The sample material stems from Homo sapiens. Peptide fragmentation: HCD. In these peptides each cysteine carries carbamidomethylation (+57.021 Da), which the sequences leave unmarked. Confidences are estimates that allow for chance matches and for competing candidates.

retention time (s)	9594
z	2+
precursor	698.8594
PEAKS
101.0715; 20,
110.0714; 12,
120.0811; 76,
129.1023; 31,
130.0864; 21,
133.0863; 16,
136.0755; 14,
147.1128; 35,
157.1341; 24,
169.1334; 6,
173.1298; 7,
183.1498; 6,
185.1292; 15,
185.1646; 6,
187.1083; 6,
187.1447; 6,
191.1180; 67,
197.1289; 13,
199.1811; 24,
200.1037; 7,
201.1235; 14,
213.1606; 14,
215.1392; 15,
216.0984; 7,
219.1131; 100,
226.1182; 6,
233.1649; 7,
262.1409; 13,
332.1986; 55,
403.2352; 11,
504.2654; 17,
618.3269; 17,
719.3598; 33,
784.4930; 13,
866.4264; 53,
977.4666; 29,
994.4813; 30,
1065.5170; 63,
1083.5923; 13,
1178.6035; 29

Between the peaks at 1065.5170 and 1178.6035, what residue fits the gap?
The interval measures 113.0865 and matches leucine or isoleucine (L/I), residue mass 113.0841.

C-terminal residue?
Lysine [K].

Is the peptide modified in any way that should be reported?
The answer is no.

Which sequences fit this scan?
* AFLAQFSQLEDK [0.99]

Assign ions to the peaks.
147.1128  y1+
262.1409  y2+
504.2654  y4+
719.3598  y6+
866.4264  y7+
994.4813  y8+
1065.5170  y9+
1178.6035  y10+
219.1131  b2+
332.1986  b3+
403.2352  b4+
129.1023  y1-H2O+
130.0864  y1-NH3+
977.4666  y8-NH3+
191.1180  a2+
157.1341  LA-CO internal
185.1292  LA internal
200.1037  AQ internal
216.0984  SQ internal
101.0715  imm Q
120.0811  imm F

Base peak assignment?
The ion at m/z 219.1131 is b2+, corresponding to the first 2 residues (AF), charge 1+.

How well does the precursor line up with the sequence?
Computed m/z 698.8590, giving +0.6 ppm error.